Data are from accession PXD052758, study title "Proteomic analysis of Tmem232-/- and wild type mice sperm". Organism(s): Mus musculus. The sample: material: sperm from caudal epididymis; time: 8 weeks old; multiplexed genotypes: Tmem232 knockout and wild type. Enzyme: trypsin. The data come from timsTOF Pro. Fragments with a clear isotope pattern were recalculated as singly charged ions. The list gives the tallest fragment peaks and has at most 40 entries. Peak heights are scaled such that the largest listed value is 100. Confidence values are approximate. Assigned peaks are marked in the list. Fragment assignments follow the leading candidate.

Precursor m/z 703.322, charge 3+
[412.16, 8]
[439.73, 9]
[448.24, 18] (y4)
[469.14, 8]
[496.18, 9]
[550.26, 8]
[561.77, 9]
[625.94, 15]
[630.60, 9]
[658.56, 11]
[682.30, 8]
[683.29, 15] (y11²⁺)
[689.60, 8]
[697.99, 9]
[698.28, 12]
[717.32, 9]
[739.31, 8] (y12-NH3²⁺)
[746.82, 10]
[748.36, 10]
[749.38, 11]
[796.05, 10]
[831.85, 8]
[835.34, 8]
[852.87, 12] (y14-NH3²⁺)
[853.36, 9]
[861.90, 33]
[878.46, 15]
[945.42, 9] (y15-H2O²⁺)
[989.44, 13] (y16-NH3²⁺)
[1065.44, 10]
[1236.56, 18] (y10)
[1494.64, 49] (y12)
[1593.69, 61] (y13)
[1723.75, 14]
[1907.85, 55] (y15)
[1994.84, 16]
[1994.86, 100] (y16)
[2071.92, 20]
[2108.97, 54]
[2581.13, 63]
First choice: LSWQVEEDEDKDWVSSR - probable
Mods: none; Formula: C91H134N24O34; Share of listed intensity explained: 46%; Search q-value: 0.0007; Order not fixed by the main ion series: W3-Q4, D8-W13, V14-R17